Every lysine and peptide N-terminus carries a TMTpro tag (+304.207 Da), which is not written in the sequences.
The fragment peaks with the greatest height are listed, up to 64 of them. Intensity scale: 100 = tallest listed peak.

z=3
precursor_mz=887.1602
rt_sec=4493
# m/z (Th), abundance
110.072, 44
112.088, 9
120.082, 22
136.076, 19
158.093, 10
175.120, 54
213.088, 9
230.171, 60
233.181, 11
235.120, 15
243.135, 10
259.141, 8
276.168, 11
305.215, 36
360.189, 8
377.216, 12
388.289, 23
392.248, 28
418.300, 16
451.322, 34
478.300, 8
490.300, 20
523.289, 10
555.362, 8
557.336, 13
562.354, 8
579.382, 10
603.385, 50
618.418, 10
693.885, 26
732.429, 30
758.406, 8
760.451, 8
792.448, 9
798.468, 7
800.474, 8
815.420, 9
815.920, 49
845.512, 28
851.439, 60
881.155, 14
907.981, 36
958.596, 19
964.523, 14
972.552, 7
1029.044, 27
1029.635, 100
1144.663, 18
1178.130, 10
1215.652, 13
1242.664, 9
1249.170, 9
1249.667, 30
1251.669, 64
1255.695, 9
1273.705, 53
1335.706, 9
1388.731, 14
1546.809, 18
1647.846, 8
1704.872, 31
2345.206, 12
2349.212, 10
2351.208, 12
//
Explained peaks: {"175.120": "y1 +R", "276.168": "y2 +T", "377.216": "y3 +T", "490.300": "y4 +L", "603.385": "y5 +I", "732.429": "y6 +E", "845.512": "y7 +I", "958.596": "y8 +L", "1029.635": "y9 +A", "1144.663": "y10 +D", "1273.705": "y11 +E", "1388.731": "y12 +D", "1546.809": "y14 +GT", "1647.846": "y15 +T", "1704.872": "y16 +G", "392.248": "b1 +S", "523.289": "b2 +M", "478.300": "b3^2 +K", "557.336": "b5^2 +GT", "693.885": "b8^2 +GTD", "758.406": "b9^2 +E", "815.920": "b10^2 +D", "851.439": "b11^2 +A", "907.981": "b12^2 +L", "964.523": "b13^2 +I", "1029.044": "b14^2 +E", "158.093": "y1-NH3", "259.141": "y2-NH3", "360.189": "y3-NH3", "1255.695": "y11-H2O", "815.420": "y15-H2O^2", "881.155": "parent-H2O^3", "243.135": "internal-IE", "112.088": "imm. R-NH3", "305.215": "tag ion"}
Suggested sequence: SMKGTGTDEDALIEILTTR (near certain)
Precursor error: +7.2 ppm | Intensity explained: 63% | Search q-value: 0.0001 | Protein: Annexin A3 (Anxa3, O35639) | Protein's organism: Mus musculus | Observed mass: 2658.459 Da | Order not fixed by the main ion series: G6-T7

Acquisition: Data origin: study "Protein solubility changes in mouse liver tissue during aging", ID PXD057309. Biological source: Mus musculus. Recorded for this sample: run type: fraction series; material: liver; fraction: 48. Digestion enzyme: trypsin. Acquisition: HCD on Orbitrap Exploris 480.